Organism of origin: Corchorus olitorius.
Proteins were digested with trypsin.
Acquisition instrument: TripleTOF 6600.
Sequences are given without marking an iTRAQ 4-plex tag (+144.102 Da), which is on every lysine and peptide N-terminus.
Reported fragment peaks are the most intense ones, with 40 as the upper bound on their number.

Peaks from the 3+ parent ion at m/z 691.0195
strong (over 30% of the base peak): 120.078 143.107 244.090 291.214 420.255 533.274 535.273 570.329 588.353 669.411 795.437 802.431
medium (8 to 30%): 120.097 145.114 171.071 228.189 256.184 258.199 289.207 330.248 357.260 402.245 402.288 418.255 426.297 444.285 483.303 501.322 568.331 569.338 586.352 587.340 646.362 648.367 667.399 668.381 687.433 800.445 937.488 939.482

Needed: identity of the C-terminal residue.
K, lysine.

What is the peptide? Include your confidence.
1) IVSGSVDQSDGSFLDEK | 99%

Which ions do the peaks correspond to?
244.090: int DQ
258.199: b(1)
291.214: y(1)
357.260: b(2)
402.245: y(2)-H2O
420.255: y(2)
426.297: b(3)-H2O
444.285: b(3)
483.303: b(4)-H2O
501.322: b(4)
535.273: y(3)
570.329: b(5)-H2O
588.353: b(5)
648.367: y(4)
669.411: b(6)-H2O
687.433: b(6)
795.437: y(5)
802.431: b(7)
939.482: y(7)

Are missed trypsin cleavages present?
Count: 0.

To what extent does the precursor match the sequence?
Against the calculated m/z of 691.0193, the error is +0.3 ppm.